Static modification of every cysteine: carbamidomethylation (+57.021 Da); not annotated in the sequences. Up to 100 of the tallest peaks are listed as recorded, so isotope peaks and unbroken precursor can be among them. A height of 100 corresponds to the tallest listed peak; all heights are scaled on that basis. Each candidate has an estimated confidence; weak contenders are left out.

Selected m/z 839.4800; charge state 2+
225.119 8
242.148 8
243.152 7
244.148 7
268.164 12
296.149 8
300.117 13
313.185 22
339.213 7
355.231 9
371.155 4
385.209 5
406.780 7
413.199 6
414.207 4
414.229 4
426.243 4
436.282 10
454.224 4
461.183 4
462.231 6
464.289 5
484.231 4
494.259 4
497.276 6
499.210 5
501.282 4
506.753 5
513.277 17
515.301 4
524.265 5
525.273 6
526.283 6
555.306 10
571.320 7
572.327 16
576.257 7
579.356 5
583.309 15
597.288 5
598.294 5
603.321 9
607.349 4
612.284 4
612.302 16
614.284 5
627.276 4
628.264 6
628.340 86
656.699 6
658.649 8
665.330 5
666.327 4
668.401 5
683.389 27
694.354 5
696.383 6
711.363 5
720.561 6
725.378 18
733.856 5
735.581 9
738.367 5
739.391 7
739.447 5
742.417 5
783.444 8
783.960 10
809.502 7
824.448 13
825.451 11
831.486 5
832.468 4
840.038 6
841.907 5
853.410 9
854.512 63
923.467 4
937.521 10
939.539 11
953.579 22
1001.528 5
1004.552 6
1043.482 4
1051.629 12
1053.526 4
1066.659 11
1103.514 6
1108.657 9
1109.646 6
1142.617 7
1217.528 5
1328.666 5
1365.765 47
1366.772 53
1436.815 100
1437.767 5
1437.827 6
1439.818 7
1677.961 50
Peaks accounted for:
571.320	y5
628.340	y6 +G
854.512	y8 +LL
953.579	y9 +V
1066.659	y10 +L
1365.765	y13 +PSD
683.389	y13(2+)
1436.815	y14 +A
242.148	b2 +IQ
313.185	b3 +A
497.276	b5 +PS
612.302	b6 +D
725.378	b7 +L
824.448	b8 +V
937.521	b9 +L
225.119	b2-NH3
268.164	GPL internal
300.117	PSD internal
371.155	APSD internal
825.451	b8 isotope
1366.772	y13 isotope
1437.827	y14 isotope
Assignment: IQAPSDLVLLGGPLER 99%
Mods: none
Formula: C75H128N20O23
Monoisotopic mass: 1676.9461 Da
Error: -0.4 ppm
Matched intensity: 51%
Bonds covered: 9 of 15
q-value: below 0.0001
From protein: UPF0301 protein CCNA_03506 (CCNA_03506, B8H5C6)
Residues: 71-86
Taxon: Caulobacter vibrioides
Order not shown by the fragments: I1-Q2, P4-S5, G12-R16

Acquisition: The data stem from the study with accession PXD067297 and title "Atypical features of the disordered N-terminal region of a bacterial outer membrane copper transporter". Organism(s): Caulobacter vibrioides NA1000. Conditions of this sample: strain: NA1000; medium: PYE. The protease used was trypsin. Acquisition instrument: timsTOF Pro.